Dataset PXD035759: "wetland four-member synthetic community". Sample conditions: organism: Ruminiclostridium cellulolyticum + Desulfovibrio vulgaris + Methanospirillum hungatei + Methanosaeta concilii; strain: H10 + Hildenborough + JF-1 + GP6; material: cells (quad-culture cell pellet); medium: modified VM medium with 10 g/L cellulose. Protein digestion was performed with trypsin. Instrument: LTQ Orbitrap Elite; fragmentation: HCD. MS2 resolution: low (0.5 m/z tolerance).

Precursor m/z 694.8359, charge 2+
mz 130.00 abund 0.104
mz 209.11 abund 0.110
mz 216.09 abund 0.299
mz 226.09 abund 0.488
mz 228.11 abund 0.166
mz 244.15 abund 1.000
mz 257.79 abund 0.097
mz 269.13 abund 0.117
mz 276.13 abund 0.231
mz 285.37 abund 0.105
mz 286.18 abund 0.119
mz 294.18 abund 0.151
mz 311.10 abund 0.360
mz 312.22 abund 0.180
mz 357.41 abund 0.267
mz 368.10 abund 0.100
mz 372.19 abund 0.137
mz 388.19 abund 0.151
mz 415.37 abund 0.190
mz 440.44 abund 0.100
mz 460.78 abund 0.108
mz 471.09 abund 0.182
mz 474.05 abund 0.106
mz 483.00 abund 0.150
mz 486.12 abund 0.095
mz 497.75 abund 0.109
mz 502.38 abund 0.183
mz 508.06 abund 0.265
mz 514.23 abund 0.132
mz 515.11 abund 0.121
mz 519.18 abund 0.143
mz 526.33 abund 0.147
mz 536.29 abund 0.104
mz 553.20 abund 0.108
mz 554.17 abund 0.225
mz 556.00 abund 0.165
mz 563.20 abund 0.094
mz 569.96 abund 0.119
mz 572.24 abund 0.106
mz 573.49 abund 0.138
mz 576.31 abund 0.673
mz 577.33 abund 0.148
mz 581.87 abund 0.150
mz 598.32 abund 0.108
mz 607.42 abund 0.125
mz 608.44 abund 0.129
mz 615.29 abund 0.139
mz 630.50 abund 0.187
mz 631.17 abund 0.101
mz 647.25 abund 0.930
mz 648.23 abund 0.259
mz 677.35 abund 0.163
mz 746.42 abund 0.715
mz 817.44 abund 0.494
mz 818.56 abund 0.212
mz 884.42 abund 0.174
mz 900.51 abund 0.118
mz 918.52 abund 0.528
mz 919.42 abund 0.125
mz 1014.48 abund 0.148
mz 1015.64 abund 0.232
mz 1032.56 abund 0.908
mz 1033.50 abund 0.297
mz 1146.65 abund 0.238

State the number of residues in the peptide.
A total of 13 residues.

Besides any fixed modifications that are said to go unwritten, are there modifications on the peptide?
No, none.

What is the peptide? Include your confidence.
ENINTAVAGNEEK
Match confidence: 99%

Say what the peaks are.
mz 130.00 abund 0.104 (none)
mz 209.11 abund 0.110 (none)
mz 216.09 abund 0.299 (a2)
mz 226.09 abund 0.488 (b2-H2O)
mz 228.11 abund 0.166 (none)
mz 244.15 abund 1.000 (b2)
mz 257.79 abund 0.097 (none)
mz 269.13 abund 0.117 (none)
mz 276.13 abund 0.231 (y2)
mz 285.37 abund 0.105 (none)
mz 286.18 abund 0.119 (none)
mz 294.18 abund 0.151 (none)
mz 311.10 abund 0.360 (none)
mz 312.22 abund 0.180 (none)
mz 357.41 abund 0.267 (none)
mz 368.10 abund 0.100 (none)
mz 372.19 abund 0.137 (none)
mz 388.19 abund 0.151 (y3-NH3)
mz 415.37 abund 0.190 (none)
mz 440.44 abund 0.100 (none)
mz 460.78 abund 0.108 (none)
mz 471.09 abund 0.182 (none)
mz 474.05 abund 0.106 (none)
mz 483.00 abund 0.150 (none)
mz 486.12 abund 0.095 (none)
mz 497.75 abund 0.109 (none)
mz 502.38 abund 0.183 (none)
mz 508.06 abund 0.265 (none)
mz 514.23 abund 0.132 (none)
mz 515.11 abund 0.121 (none)
mz 519.18 abund 0.143 (y4)
mz 526.33 abund 0.147 (none)
mz 536.29 abund 0.104 (none)
mz 553.20 abund 0.108 (none)
mz 554.17 abund 0.225 (none)
mz 556.00 abund 0.165 (none)
mz 563.20 abund 0.094 (none)
mz 569.96 abund 0.119 (none)
mz 572.24 abund 0.106 (b5)
mz 573.49 abund 0.138 (y11++)
mz 576.31 abund 0.673 (y5)
mz 577.33 abund 0.148 (y5 isotope)
mz 581.87 abund 0.150 (none)
mz 598.32 abund 0.108 (none)
mz 607.42 abund 0.125 (none)
mz 608.44 abund 0.129 (none)
mz 615.29 abund 0.139 (none)
mz 630.50 abund 0.187 (y12++)
mz 631.17 abund 0.101 (none)
mz 647.25 abund 0.930 (y6)
mz 648.23 abund 0.259 (y6 isotope)
mz 677.35 abund 0.163 (none)
mz 746.42 abund 0.715 (y7)
mz 817.44 abund 0.494 (y8)
mz 818.56 abund 0.212 (y8 isotope)
mz 884.42 abund 0.174 (none)
mz 900.51 abund 0.118 (y9-H2O)
mz 918.52 abund 0.528 (y9)
mz 919.42 abund 0.125 (y9 isotope)
mz 1014.48 abund 0.148 (none)
mz 1015.64 abund 0.232 (none)
mz 1032.56 abund 0.908 (y10)
mz 1033.50 abund 0.297 (y10 isotope)
mz 1146.65 abund 0.238 (none)